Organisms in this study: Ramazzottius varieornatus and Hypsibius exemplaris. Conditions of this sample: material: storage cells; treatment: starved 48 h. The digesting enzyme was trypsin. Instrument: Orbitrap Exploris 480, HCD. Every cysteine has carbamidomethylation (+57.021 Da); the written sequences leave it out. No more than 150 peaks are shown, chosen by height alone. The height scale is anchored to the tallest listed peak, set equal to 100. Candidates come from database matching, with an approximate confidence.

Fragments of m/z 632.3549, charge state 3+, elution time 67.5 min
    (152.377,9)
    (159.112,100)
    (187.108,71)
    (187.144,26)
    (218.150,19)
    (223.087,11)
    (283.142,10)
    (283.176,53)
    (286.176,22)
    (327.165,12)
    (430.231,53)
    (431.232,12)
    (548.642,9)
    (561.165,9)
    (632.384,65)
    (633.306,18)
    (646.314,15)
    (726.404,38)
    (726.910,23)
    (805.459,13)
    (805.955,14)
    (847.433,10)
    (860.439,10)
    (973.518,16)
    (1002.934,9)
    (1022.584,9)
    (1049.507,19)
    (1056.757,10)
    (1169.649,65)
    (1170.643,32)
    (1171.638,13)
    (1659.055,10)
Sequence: SVVSAPGKPVLTLTDPDAK
Probability: 0.90
Alternatives: none in contention
Elemental formula: C84H143N21O28
Precursor mass error: +0.9 ppm
Matched intensity: 68%
Bonds covered: 8 of 18
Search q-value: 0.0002
Source protein: NADH-cytochrome b5 reductase (RvY_03918-1, A0A1D1UZ15)
Protein positions: 45-63
Organism: Ramazzottius varieornatus
Neutral mass: 1894.043 Da
Residues whose order the peaks leave open: S1-V2, S4-K8, P9-V10, T12-L13, T14-D15, P16-D17, A18-K19
Identified fragments:
  218.150 y2
  430.231 y4
  646.314 y6
  860.439 y8
  973.518 y9
  1169.649 y11
  805.459 y16++
  187.108 b2
  286.176 b3
  726.404 b8
  159.112 a2
  283.176 internal-PGK
  431.232 y4 iso1
  805.955 y16++ iso1
  1170.643 y11 iso1
  1171.638 y11 iso2